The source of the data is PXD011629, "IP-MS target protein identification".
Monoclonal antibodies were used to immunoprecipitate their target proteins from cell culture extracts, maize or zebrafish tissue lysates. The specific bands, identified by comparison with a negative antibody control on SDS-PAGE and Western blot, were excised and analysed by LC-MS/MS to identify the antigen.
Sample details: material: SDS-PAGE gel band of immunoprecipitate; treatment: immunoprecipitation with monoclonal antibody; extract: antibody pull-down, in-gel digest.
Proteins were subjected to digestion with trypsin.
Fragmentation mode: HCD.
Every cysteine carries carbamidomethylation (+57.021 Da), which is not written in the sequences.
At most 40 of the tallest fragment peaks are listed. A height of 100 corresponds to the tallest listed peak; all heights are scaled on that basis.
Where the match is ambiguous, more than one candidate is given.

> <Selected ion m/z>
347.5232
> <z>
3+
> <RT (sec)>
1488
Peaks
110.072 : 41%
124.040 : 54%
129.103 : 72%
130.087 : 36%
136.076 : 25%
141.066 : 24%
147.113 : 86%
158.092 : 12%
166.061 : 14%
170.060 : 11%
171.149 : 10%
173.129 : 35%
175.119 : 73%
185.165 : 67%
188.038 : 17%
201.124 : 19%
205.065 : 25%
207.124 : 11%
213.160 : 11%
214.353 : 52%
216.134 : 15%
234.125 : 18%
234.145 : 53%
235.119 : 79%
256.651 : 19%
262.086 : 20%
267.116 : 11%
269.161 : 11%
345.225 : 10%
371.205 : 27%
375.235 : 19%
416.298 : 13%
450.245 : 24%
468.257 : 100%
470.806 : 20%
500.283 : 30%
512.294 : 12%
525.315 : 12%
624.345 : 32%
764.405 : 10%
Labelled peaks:
147.113 y1
234.145 y2
371.205 y3
468.257 y4
624.345 y6
213.160 b2
129.103 y1-H2O
130.087 y1-NH3
216.134 y2-H2O
450.245 y4-H2O
764.405 y8-CH4SO
185.165 a2
205.065 internal-GM[Oxidation]
207.124 internal-PH-CO
235.119 internal-PH
262.086 internal-GM[Oxidation]G
110.072 Imm-H
Best match: VIGM[Oxidation]GVPHSK
Match probability: 99%
Modified residues: oxidation on M4; Molecular formula: C45H77N13O13S; Error: -0.7 ppm; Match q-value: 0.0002; From protein: Mitochondrial outer membrane protein SLC25A46 (SLC25A46, Q96AG3); Location: 247-256; Protein's organism: Homo sapiens; Observed mass: 1039.548 Da; Residues the ladder does not order: V1-I2, G3-M4, G5-V6